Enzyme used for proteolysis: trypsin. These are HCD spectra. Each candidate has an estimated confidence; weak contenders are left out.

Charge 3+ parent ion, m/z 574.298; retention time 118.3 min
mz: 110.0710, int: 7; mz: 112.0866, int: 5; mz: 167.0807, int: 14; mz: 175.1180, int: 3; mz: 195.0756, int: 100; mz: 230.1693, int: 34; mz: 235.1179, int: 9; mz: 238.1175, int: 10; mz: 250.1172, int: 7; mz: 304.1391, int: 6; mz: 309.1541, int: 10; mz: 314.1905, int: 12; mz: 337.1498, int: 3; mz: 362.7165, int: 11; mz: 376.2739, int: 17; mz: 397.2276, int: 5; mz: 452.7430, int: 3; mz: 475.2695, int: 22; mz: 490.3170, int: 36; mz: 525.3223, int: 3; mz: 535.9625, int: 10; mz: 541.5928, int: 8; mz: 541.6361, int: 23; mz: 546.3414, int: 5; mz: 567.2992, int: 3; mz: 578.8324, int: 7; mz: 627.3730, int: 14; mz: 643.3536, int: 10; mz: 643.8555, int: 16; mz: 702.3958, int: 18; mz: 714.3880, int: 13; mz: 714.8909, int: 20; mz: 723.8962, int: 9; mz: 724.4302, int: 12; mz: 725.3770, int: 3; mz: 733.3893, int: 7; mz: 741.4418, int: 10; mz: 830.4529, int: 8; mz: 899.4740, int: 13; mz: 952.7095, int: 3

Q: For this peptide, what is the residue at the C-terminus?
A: Lysine (K).

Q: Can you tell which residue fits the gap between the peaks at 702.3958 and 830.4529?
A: Delta = 128.0571; match: glutamine (Q) (residue mass 128.0586).

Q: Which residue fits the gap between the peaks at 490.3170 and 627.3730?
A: They sit 137.0560 apart, and that matches histidine (H) (residue mass 137.0589).

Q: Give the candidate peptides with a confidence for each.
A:
1) [+229.1629]-SGTVQQS[+79.9663]PHNK[+229.1629] [99%]

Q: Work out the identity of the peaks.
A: 376.2739 y1 +K[+229.1629], 490.3170 y2 +N, 627.3730 y3 +H, 314.1905 y3 2+, 724.4302 y4 +P, 362.7165 y4 2+, 475.2695 b3 +[+229.1629]-SGT, 702.3958 b5 +VQ, 830.4529 b6 +Q, 397.2276 y5-H3PO4 2+, 899.4740 b7-H3PO4, 567.2992 b9-H3PO4 2+, 541.6361 precursor-H3PO4 3+, 110.0710 Imm-H, 230.1693 cleaved tag

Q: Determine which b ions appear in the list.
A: b3, b5 and b6.

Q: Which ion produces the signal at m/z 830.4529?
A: m/z 830.4529 corresponds to b6, i.e. the first 6 residues (SGTVQQ), charge 1+.

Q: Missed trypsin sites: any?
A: Missed cleavages: none.